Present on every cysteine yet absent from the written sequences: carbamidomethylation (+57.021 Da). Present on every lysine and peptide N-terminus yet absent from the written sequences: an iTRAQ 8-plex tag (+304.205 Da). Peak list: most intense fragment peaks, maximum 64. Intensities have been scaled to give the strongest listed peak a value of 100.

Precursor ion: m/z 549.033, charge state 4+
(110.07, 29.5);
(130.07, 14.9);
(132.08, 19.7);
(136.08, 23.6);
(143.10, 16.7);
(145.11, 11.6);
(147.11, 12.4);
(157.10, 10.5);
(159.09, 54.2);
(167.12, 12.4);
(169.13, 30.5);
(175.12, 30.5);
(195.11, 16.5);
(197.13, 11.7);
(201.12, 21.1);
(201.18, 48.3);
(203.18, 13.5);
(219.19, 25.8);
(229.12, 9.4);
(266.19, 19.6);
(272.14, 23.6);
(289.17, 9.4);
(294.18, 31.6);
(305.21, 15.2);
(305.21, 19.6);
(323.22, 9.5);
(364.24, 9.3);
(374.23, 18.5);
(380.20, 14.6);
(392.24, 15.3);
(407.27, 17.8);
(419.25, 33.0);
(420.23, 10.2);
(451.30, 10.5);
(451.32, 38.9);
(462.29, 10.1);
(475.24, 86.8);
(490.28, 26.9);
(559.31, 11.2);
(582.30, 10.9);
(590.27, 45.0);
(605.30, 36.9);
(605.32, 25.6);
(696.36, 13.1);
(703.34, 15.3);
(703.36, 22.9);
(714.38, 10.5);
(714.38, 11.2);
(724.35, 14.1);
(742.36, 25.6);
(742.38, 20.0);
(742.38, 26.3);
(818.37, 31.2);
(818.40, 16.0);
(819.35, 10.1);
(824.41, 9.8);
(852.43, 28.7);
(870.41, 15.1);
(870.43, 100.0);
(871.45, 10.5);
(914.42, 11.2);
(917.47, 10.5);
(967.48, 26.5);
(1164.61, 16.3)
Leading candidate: NAN[Deamidated]HQPPVLVDLDWNR
Confidence: 90%
Lower-ranked matches: N[Deamidated]ANHQPPVLVDLDWNR 5%
Modified residues: deamidation on N3
Calculated mass: 2192.1281 Da
Cleavages seen: 13 of 15
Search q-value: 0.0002
Neutral mass: 2192.103 Da
Order not fixed by the main ion series: P7-V8, L9-V10
Annotation, assuming the first: imm(H) 110.07, imm(W) 159.09, y1 175.12, int(DL) 229.12, y2-17 272.14, y2 289.17, int(PPV) 294.18, whole tag 305.21, int(PPVL) 407.27, b1 419.25, a2 462.29, y3 475.24, b2 490.28, b8^2+ 582.30, y4 590.27, b3 605.32, y5 703.36, a4 714.38, b4 742.38, y6 818.37, y14^2+ 852.43, b5 870.43, b6 967.48

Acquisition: The sample was sourced from Arachis hypogaea. Digest: trypsin. Run on TripleTOF 5600.